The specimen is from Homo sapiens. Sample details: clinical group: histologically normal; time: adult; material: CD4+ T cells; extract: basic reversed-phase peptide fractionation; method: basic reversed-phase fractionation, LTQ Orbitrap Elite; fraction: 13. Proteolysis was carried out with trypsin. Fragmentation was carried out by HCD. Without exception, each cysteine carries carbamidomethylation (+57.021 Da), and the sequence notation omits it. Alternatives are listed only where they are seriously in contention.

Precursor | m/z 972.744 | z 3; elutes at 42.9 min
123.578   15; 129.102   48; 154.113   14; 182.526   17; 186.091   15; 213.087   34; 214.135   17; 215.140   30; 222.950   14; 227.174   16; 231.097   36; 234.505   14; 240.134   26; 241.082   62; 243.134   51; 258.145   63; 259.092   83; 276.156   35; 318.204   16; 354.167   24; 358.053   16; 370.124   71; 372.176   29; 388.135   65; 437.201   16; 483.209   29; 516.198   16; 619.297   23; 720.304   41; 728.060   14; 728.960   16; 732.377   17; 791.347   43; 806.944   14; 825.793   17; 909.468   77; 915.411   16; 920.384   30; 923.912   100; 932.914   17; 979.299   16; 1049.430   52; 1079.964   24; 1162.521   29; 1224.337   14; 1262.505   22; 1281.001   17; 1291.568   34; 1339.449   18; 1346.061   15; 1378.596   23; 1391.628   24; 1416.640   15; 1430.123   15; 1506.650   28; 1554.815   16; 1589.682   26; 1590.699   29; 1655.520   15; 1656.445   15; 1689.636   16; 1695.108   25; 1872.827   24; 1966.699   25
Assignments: 276.156 = y2 | 720.304 = y6 | 791.347 = y7 | 920.384 = y8 | 1049.430 = y9 | 1162.521 = y10 | 1291.568 = y11 | 259.092 = b2 | 388.135 = b3 | 129.102 = y1-H2O | 258.145 = y2-H2O | 241.082 = b2-H2O | 370.124 = b3-H2O | 483.209 = b4-H2O | 231.097 = a2 | 354.167 = internal EEL-H2O | 372.176 = internal EEL
Peptide matches:
#1 EEELEETGNQHNDVEIEEAGEEEEK selected as M+1 - 0.80